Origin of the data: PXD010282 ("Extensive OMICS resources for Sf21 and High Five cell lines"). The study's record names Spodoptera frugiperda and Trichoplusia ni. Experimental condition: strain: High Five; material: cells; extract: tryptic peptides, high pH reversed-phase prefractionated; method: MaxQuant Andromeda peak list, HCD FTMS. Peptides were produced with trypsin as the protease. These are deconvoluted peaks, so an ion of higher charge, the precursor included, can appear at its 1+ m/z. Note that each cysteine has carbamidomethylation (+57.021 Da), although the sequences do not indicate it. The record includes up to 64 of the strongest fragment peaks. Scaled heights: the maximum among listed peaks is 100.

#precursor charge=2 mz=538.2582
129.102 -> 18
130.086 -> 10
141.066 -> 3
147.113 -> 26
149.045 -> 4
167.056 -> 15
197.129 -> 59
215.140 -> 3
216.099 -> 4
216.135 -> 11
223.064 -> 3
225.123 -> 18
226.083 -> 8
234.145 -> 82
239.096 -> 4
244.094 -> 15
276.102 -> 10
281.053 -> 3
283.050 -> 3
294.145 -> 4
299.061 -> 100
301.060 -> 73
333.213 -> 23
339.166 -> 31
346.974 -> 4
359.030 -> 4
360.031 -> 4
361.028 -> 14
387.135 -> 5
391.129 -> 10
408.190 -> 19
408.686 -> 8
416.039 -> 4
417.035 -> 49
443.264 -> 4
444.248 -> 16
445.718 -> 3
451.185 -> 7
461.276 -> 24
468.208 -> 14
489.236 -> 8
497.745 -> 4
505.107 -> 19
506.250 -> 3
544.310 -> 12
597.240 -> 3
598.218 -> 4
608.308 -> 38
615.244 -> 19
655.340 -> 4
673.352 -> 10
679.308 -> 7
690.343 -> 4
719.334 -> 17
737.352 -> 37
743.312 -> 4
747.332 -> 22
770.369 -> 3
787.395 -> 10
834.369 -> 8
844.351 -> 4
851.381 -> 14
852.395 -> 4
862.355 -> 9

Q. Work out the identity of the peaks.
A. 147.11 is y1; 234.15 is y2; 333.21 is y3; 461.28 is y4; 608.31 is y5; 737.35 is y6; 225.12 is b2; 339.17 is b3; 468.21 is b4; 615.24 is b5; 743.31 is b6; 129.10 is y1-18; 130.09 is y1-17; 216.14 is y2-18; 443.26 is y4-18; 444.25 is y4-17; 544.31 is y5-64; 673.35 is y6-64; 719.33 is y6-18; 787.40 is y7-64; 834.37 is y7-17; 451.19 is b4-17; 597.24 is b5-18; 598.22 is b5-17; 679.31 is b6-64; 197.13 is a2; 216.10 is NE-28 internal; 226.08 is NE-18 internal; 244.09 is NE internal; 276.10 is M(ox)Q internal; 391.13 is NEM(ox) internal

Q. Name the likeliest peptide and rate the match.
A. (pyro)-QLNEM(ox)QVSK
Probability: 99%
Also possible: none in contention

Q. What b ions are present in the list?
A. b2, b3, b4, b5 and b6.

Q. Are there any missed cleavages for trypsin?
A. None present.

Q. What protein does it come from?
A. Protein argonaute-2-like (LOC113497680, A0A7E5VYF7, Trichoplusia ni), residues 591 to 599.